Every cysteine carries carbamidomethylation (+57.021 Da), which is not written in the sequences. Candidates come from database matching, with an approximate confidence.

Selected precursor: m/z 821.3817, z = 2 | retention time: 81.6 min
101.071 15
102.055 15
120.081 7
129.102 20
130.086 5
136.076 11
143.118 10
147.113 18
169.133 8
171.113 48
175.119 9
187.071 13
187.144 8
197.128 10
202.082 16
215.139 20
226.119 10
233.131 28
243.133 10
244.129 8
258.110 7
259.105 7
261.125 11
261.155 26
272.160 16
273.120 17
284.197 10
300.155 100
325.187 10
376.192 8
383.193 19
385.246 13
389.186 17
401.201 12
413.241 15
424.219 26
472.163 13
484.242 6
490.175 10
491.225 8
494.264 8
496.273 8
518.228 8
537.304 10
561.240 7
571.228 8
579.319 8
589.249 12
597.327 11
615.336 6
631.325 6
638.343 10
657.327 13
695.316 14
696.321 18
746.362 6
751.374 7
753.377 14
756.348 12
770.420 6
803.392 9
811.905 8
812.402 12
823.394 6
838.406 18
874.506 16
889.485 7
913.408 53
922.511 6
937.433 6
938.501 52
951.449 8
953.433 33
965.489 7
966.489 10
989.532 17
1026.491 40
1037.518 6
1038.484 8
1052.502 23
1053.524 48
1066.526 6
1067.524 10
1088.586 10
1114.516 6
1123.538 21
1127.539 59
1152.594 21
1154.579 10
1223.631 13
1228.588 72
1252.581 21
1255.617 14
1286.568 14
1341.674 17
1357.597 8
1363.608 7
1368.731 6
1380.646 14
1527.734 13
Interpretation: GGGSCAVDPALYSM[+15.9949]LK
How sure: almost certain
PTMs: oxidation on M14
Molecular formula: C69H112N18O24S2
Monoisotopic mass: 1640.7538 Da
Error: -3.0 ppm
Backbone bonds with an ion: 10 of 15
Precursor neutral mass: 1640.749 Da
Fragment matches: 129.102 y1-H2O; 130.086 y1-NH3; 136.076 imm. Y; 147.113 y1; 259.105 b4; 472.163 b6-H2O; 490.175 b6; 494.264 y4; 571.228 b7-H2O; 589.249 b7; 657.327 y5; 753.377 y6-NH3; 770.420 y6; 874.506 y8-CH4SO; 938.501 y8; 989.532 y9-CH4SO; 1053.524 y9; 1152.594 y10; 1223.631 y11; 1527.734 y14

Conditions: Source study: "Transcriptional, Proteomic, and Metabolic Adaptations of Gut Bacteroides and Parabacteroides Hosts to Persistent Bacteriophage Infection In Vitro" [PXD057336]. The digesting enzyme was trypsin. Precursors were fragmented using HCD; instrument: Orbitrap Exploris 480.